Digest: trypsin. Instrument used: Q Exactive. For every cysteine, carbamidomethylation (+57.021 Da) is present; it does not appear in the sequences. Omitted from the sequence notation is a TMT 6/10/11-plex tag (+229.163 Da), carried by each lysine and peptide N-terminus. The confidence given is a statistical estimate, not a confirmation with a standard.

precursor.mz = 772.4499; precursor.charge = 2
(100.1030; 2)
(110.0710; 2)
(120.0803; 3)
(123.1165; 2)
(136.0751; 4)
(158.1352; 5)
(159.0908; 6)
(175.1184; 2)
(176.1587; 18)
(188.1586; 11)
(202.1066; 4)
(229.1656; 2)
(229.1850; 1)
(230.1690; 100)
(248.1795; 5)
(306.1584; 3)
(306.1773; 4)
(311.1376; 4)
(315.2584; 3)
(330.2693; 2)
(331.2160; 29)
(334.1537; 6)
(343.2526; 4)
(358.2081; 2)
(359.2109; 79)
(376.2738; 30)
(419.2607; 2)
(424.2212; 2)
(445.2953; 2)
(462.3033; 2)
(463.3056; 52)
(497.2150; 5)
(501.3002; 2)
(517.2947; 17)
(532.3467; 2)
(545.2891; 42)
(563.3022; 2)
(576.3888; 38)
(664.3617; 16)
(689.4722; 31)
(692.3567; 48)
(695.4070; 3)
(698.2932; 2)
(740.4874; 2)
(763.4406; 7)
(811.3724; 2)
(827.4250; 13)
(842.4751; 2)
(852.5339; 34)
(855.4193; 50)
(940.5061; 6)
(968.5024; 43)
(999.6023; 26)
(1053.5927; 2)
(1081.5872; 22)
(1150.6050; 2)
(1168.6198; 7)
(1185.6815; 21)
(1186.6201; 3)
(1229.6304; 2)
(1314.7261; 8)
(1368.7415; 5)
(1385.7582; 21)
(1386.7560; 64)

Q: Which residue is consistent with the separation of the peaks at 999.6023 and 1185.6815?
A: The separation is 186.0792, consistent with tryptophan (W) at residue mass 186.0793.

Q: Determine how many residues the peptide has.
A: Peptide length = 8 residues.

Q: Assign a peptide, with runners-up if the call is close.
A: EWFYLLSK (almost certain, 99%)

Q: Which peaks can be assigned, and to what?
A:
230.1690 intact tag
359.2109 b1
463.3056 y2
855.4193 b4
692.3567 b3
968.5024 b5
545.2891 b2
576.3888 y3
852.5339 y5
689.4722 y4
376.2738 y1
331.2160 a1
999.6023 y6
1081.5872 b6
1185.6815 y7
517.2947 a2
664.3617 a3
827.4250 a4
1168.6198 b7
763.4406 precursor-18(2+)
159.0908 immonium W
940.5061 a5
334.1537 internal-WF
497.2150 internal-WFY
311.1376 internal-FY
136.0751 immonium Y
120.0803 immonium F
306.1584 internal-WF-28
1053.5927 a6
424.2212 internal-FYL
1150.6050 b7-18
445.2953 y2-18